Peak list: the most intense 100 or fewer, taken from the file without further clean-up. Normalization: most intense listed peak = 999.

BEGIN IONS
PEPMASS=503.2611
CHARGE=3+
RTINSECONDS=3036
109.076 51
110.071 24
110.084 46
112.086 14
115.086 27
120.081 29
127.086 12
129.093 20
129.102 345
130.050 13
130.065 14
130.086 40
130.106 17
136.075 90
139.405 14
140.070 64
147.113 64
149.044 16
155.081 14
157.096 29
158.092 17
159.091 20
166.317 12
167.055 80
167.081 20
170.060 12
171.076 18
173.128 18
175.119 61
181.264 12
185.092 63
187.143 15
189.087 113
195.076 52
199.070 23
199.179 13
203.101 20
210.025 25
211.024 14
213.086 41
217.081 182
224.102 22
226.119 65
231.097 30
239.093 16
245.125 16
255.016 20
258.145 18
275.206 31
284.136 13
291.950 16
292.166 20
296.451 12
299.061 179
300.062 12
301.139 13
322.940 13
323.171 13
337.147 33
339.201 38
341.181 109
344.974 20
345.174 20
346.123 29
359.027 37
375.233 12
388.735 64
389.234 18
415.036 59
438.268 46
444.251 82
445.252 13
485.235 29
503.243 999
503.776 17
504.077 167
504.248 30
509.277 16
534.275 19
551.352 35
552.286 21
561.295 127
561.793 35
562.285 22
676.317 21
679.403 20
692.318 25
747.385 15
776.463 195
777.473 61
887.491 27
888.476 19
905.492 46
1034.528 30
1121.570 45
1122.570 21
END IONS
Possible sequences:
1. ETGVSEEPQIYKK (prob. 99%)
Modified residues: none
Molecular formula: C66H106N16O24
Monoisotopic mass: 1506.7566 Da
Share of listed intensity explained: 32%
Backbone bonds with an ion: 8 of 12
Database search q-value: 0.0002
Neutral mass: 1506.761 Da
Annotation: 129.102 -> y1-H2O+; 776.463 -> y6+; 561.295 -> y9++; 136.075 -> Imm-Y; 444.251 -> y7-H2O++; 388.735 -> y6++; 147.113 -> y1+; 777.473 -> y6+ M+1; 438.268 -> y3+; 1121.570 -> y9+; 213.086 -> b2-H2O+; 130.086 -> y1-NH3+; 339.201 -> int(PQI); 561.793 -> y9++ M+1; 551.352 -> y4+; 275.206 -> y2+; 231.097 -> b2+; 346.123 -> int(SEE); 887.491 -> y7-H2O+; 552.286 -> y9-H2O++; 1122.570 -> y9+ M+1; 679.403 -> y5+; 203.101 -> a2+; 345.174 -> int(TGVS); 888.476 -> y7-NH3+; 389.234 -> y6++ M+1; 258.145 -> int(TGV)

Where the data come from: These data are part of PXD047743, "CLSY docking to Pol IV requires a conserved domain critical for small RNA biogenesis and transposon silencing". The sample is from Arabidopsis thaliana. Immunoprecipitation and mass spectrometry of Pol IV complexes from Arabidopsis flowers. NRPD1-3xFLAG variants (wild type, CYC to AAA, YPMF to AAAA) were expressed in nrpd1-3 mutants to test association with CLSY proteins. Non-transgenic wild type controls were used for CLSY IPs. Conditions of this sample: material: flowers, immunoprecipitated. The peptides result from digestion with trypsin. The peptides were measured on Q Exactive.